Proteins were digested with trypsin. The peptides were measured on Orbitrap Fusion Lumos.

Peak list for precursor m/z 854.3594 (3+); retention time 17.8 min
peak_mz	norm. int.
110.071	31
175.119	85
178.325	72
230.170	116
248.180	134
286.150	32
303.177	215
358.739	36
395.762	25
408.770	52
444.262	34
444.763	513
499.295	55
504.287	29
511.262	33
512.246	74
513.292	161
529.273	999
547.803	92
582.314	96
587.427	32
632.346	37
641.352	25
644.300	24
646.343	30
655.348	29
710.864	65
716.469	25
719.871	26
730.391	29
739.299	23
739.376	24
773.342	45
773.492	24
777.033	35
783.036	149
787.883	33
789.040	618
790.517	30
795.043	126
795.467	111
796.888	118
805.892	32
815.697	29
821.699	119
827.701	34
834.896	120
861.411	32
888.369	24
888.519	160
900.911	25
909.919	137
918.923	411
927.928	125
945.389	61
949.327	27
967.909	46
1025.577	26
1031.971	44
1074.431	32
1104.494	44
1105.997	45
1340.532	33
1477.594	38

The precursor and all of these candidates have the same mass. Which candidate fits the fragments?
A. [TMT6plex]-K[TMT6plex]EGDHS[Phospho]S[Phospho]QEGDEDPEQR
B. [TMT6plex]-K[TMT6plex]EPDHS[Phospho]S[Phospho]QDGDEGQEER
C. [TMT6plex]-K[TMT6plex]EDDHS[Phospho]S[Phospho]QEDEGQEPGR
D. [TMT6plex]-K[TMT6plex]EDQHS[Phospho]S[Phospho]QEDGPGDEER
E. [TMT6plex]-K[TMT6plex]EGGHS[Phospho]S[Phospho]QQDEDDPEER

It is A, [TMT6plex]-K[TMT6plex]EGDHS[Phospho]S[Phospho]QEGDEDPEQR. Matches (b and y ions) = 16 for A, 4 for B, 4 for C, 4 for D and 5 for E.

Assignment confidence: 99%
Fragment ions: {"imm. H": 110.071, "y1": 175.119, "whole tag": 230.170, "y2-NH3": 286.150, "y2": 303.177, "b2++": 358.739, "b4++": 444.763, "b5-H2O++": 504.287, "y4-H2O": 511.262, "y4-NH3": 512.246, "b5++": 513.292, "y4": 529.273, "b6-H3PO4++": 547.803, "b1": 587.427, "y5": 644.300, "b2": 716.469, "y6": 773.342, "b3": 773.492, "precursor-H3PO4+++": 821.699, "y7": 888.369, "b4": 888.519, "y8": 945.389, "b13-H3PO4++": 967.909, "b5": 1025.577, "y9": 1074.431}